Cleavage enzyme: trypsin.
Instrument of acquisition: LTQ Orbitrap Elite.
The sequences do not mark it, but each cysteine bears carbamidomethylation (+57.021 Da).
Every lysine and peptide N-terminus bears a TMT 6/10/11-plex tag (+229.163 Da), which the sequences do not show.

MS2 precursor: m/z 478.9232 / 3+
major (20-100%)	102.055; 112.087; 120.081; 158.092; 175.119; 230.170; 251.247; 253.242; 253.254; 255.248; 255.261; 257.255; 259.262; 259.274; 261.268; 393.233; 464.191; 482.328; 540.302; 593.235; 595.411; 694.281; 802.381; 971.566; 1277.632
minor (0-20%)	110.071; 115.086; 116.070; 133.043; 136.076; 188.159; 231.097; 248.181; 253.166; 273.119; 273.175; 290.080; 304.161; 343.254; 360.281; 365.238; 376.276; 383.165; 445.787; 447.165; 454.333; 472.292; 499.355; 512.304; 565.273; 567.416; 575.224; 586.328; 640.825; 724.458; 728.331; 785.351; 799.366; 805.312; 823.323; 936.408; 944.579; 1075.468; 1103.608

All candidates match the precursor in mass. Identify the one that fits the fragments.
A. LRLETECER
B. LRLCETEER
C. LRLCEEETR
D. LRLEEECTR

The answer is A, LRLETECER. Matched b and y fragment ions: 10 for A, 6 for B, 5 for C and 6 for D.

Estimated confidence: 0.99
What each peak is: imm E = 102.055; imm R-NH3 = 112.087; imm C(cam) = 133.043; y1-NH3+ = 158.092; y1+ = 175.119; cleaved tag = 230.170; y2+ = 304.161; b1+ = 343.254; y3-NH3+ = 447.165; y3+ = 464.191; b2-NH3+ = 482.328; b2+ = 499.355; y4-H2O+ = 575.224; y4+ = 593.235; b3-NH3+ = 595.411; y5+ = 694.281; b4-NH3+ = 724.458; y6-H2O+ = 805.312; y6+ = 823.323; y7+ = 936.408; b6+ = 971.566